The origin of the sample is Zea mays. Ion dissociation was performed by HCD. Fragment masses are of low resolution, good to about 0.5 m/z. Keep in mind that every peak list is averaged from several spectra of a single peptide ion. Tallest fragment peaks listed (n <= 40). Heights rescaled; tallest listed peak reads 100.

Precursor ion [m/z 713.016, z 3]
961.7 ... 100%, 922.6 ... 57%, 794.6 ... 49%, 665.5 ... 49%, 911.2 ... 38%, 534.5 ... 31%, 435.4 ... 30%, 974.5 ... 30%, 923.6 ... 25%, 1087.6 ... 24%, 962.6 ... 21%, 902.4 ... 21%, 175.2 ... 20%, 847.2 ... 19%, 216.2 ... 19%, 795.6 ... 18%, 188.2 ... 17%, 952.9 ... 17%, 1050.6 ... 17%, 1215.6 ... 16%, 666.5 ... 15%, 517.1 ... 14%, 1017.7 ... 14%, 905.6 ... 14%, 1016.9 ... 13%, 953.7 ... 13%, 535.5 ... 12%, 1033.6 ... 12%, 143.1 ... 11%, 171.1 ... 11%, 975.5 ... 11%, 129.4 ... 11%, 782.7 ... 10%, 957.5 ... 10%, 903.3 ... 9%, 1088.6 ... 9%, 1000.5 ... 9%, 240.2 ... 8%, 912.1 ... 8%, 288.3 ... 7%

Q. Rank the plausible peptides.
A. NTTQERDELQQEMVFLR
Confidence: confident, 99%

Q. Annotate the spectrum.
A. 175.2 y1, 188.2 a2, 216.2 b2, 288.3 y2, 435.4 y3, 517.1 y8-H2O^2+, 534.5 y4, 535.5 y4 iso1, 665.5 y5, 666.5 y5 iso1, 782.7 y12^2+, 794.6 y6, 795.6 y6 iso1, 847.2 y13^2+, 905.6 y7-NH3, 911.2 y14^2+, 922.6 y7, 923.6 y7 iso1, 957.5 b8-NH3, 961.7 y15^2+, 974.5 b8, 975.5 b8 iso1, 1033.6 y8-NH3, 1050.6 y8, 1087.6 b9, 1088.6 b9 iso1, 1215.6 b10